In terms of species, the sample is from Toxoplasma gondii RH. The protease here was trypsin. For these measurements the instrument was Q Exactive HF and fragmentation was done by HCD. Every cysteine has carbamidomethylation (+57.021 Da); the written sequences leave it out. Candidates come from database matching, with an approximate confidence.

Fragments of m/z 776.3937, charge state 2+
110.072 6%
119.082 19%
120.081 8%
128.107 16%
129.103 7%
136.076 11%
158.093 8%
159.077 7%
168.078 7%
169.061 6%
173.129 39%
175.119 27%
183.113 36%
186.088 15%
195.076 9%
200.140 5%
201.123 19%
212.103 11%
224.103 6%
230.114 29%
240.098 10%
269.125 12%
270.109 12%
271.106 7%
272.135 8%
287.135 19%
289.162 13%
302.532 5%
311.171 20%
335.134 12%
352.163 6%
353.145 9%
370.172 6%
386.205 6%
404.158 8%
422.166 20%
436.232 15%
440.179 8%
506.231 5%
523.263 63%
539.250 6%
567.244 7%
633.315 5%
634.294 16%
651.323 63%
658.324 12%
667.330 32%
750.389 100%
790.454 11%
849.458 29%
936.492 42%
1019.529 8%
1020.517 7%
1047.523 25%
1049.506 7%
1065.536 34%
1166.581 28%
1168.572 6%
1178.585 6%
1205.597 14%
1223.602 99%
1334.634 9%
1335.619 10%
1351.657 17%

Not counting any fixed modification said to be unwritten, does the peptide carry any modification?
Yes, the following: formylation on T6.

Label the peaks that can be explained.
{"y1": 175.119, "y2": 289.162, "y3": 436.232, "y4": 523.263, "y5": 651.323, "y6": 750.389, "y7": 849.458, "y8": 936.492, "y9": 1065.536, "y10": 1166.581, "y11": 1223.602, "y12": 1351.657, "b2": 201.123, "b4": 386.205, "y1-NH3": 158.093, "y2-NH3": 272.135, "y4-NH3": 506.231, "y5-H2O": 633.315, "y5-NH3": 634.294, "y9-H2O": 1047.523, "y11-H2O": 1205.597, "y12-NH3": 1334.634, "y12-H2O++": 667.330, "b2-H2O": 183.113, "b3-H2O": 311.171, "a2": 173.129, "int GT": 159.077, "int QG": 186.088, "int TQ-H2O": 212.103, "int TQ": 230.114, "int TQG-H2O": 269.125, "int TQG": 287.135, "imm F": 120.081}

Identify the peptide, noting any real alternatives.
VTQGTT[Formyl]SVVQSFNR (85%)

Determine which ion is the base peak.
At m/z 750.389: y6, corresponding to the last 6 residues (VQSFNR), charge 1+.

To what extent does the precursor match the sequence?
Error +2.6 ppm vs. calculated m/z 776.3917.